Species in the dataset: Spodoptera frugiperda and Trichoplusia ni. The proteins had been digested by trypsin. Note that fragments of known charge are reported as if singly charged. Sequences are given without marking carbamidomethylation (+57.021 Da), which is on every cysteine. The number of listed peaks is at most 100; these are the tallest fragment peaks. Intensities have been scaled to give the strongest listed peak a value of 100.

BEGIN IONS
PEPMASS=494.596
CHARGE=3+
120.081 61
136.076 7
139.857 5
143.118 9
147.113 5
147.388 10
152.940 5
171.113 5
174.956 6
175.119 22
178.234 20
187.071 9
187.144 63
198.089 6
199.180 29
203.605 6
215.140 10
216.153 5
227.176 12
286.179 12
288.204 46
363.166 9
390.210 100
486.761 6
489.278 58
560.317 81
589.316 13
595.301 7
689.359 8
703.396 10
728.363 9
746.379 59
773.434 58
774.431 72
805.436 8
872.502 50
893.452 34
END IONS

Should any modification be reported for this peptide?
None.

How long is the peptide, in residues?
13 amino acid residues.

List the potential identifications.
ILFSQFGEAVSQR (secure, 99%)

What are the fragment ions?
ion	m/z
Imm-F	120.081
int(AV-CO)	143.118
int(AV)	171.113
y1	175.119
int(GE)	187.071
a2	199.180
b2	227.176
int(FSQ)	363.166
y3	390.210
y4	489.278
y5	560.317
y6	689.359
y7-H2O	728.363
y7	746.379
y8	893.452

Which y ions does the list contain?
y1, y3, y4, y5, y6, y7 and y8.

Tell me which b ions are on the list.
b2.

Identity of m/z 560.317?
Peak m/z 560.317 -> y5: the last 5 residues (AVSQR), charge 1+.